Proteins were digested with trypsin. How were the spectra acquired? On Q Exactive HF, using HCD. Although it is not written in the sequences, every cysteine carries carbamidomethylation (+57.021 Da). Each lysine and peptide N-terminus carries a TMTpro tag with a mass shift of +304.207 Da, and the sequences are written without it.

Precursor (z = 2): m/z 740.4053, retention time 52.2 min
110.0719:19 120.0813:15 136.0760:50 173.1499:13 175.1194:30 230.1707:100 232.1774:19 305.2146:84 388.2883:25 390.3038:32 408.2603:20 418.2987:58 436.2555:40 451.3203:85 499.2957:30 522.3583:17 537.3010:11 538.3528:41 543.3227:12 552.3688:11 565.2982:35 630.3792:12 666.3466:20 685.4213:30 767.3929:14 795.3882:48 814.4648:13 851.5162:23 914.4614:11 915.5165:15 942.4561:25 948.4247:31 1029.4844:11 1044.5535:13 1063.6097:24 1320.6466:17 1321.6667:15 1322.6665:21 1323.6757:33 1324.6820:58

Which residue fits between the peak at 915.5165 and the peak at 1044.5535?
They sit 129.0370 apart, and that matches glutamate (E) (residue mass 129.0426).

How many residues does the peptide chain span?
7 residues long.

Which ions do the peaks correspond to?
- 451.3203: y1 +K
- 538.3528: y2 +S
- 685.4213: y3 +F
- 814.4648: y4 +E
- 915.5165: y5 +T
- 1044.5535: y6 +E
- 436.2555: b1 +M
- 565.2982: b2 +E
- 666.3466: b3 +T
- 795.3882: b4 +E
- 942.4561: b5 +F
- 1029.4844: b6 +S
- 408.2603: a1
- 537.3010: a2
- 767.3929: a4
- 914.4614: a5
- 120.0813: imm(F)
- 305.2146: tag ion

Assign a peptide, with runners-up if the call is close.
- METEFSK (confidence 99%)

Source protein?
Phosphoinositide phosphatase SAC7 (SAC7, Q9C5G5), residues 122 to 128; number of other genes with the same peptide: 1.

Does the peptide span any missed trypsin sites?
None were missed.

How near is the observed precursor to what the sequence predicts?
The m/z should be 740.4041 in theory, so the error is +1.6 ppm.